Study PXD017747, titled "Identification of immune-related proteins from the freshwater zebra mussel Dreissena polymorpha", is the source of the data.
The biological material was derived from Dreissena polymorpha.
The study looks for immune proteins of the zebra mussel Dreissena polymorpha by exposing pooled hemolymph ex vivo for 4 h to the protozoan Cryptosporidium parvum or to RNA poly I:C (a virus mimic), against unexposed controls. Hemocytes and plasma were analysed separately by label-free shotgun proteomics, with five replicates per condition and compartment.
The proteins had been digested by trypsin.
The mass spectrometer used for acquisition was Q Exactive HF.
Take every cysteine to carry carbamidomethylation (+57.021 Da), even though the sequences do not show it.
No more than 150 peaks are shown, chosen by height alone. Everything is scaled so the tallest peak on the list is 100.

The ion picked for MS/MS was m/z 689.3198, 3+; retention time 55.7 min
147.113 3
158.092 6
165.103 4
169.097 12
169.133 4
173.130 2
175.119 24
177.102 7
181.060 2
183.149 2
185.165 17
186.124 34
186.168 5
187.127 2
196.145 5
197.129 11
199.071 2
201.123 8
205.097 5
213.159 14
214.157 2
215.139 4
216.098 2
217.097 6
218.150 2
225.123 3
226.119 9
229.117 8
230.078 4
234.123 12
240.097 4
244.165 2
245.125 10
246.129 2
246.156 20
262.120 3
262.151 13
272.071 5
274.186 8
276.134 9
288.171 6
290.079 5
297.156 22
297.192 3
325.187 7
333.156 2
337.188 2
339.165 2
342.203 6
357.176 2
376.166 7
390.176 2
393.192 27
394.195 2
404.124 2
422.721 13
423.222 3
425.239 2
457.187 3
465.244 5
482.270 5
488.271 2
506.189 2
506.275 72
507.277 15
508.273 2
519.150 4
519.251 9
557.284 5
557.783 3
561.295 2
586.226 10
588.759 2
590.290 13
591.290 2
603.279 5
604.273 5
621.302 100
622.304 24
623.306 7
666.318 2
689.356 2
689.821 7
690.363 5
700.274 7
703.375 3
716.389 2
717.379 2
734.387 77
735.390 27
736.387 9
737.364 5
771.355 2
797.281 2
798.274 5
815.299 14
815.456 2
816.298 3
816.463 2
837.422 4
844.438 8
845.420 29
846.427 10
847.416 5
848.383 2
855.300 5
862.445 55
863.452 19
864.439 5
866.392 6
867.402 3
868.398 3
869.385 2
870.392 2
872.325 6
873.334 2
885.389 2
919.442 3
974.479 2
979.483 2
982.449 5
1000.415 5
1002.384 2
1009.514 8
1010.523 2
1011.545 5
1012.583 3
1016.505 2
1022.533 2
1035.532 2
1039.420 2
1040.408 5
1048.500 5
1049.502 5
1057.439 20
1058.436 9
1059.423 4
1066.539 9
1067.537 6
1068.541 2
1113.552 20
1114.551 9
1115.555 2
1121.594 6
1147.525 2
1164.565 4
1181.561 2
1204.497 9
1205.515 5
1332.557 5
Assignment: GKPAQCENDGFQIDIMSR - firm
Modified residues: only the fixed ones
Formula: C85H136N26O30S2
Theoretical neutral mass: 2064.9357 Da
Share of listed intensity explained: 68%
Protein: Uncharacterized protein (DPMN_145644, A0A9D4J1D9)
Organism: Dreissena polymorpha
Observed mass: 2064.938 Da
Stretches of unproven order: G1-K2, P3-Q5, C6-N8
Peak assignments: 175.119 y1 +R, 262.151 y2 +S, 393.192 y3 +M, 506.275 y4 +I, 621.302 y5 +D, 734.387 y6 +I, 862.445 y7 +Q, 1009.514 y8 +F, 1066.539 y9 +G, 1181.561 y10 +D, 186.124 b2 +GK, 482.270 b5 +PAQ, 885.389 b8 +CEN, 1000.415 b9 +D, 1057.439 b10 +G, 1204.497 b11 +F, 1332.557 b12 +Q, 158.092 y1-NH3, 245.125 y2-NH3, 376.166 y3-NH3, 604.273 y5-NH3, 844.438 y7-H2O, 845.420 y7-NH3, 422.721 y7-H2O++, 1049.502 y9-NH3, 169.097 b2-NH3, 337.188 b4-NH3, 465.244 b5-NH3, 1039.420 b10-H2O, 1040.408 b10-NH3, 177.102 internal GF-CO, 201.123 internal ID-CO, 205.097 internal GF, 229.117 internal ID, 230.078 internal ND, 272.071 internal CE-H2O, 276.134 internal FQ, 290.079 internal CE, 297.156 internal PAQ, 297.192 internal KPA, 333.156 internal GFQ, 342.203 internal IDI, 357.176 internal QID, 404.124 internal CEN, 457.187 internal PAQC, 519.150 internal CEND, 586.226 internal PAQCE, 700.274 internal PAQCEN, 187.127 b2 13C, 246.129 y2-NH3 13C, 394.195 y3 13C, 423.222 y7-H2O++ 13C, 507.277 y4 13C, 622.304 y5 13C, 623.306 y5 13C2, 735.390 y6 13C, 736.387 y6 13C2, 846.427 y7-NH3 13C, 863.452 y7 13C, 1010.523 y8 13C, 1058.436 b10 13C, 1067.537 y9 13C, 1068.541 y9 13C2